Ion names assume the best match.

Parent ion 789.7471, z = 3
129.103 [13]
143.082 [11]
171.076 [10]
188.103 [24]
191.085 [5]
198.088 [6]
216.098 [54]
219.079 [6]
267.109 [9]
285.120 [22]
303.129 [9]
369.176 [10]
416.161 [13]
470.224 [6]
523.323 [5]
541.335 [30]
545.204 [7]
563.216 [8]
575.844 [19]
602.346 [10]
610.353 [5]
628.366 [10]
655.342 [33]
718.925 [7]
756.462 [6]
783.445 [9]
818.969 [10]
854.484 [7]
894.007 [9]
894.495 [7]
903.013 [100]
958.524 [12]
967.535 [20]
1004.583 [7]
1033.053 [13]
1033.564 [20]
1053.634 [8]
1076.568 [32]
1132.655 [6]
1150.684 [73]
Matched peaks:
541.335 → y5
628.366 → y6 +S
756.462 → y7 +K
1053.634 → y10 +PTV
1150.684 → y11 +P
575.844 → y11++
718.925 → y14++ +TGK
783.445 → y15++ +E
818.969 → y16++ +A
854.484 → y17++ +A
903.013 → y18++ +P
967.535 → y19++ +E
1033.053 → y20++ +M
1076.568 → y21++ +S
216.098 → b2 +NT
303.129 → b3 +S
563.216 → b5 +ME
129.103 → y1-H2O
523.323 → y5-H2O
610.353 → y6-H2O
894.007 → y18-H2O++
894.495 → y18-NH3++
958.524 → y19-H2O++
198.088 → b2-H2O
285.120 → b3-H2O
416.161 → b4-H2O
545.204 → b5-H2O
188.103 → a2
143.082 → internal AA
191.085 → internal SM-CO
219.079 → internal SM
369.176 → internal EPAA
470.224 → internal PAAET
1033.564 → y20++ isotope
Candidate peptides:
  NTSMEPAAETGKPPTVKSPPTVK (near certain, 99%)
Molecular formula: C102H171N27O35S; Monoisotopic mass: 2366.2152 Da; Bonds covered: 13 of 22; Precursor neutral mass: 2366.219 Da; Order taken from the database: N1-T2, T10-K12, P14-V16, P19-K23

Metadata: Sample conditions: run type: standard. How were the ions fragmented? By HCD. The peptides are synthetic standards.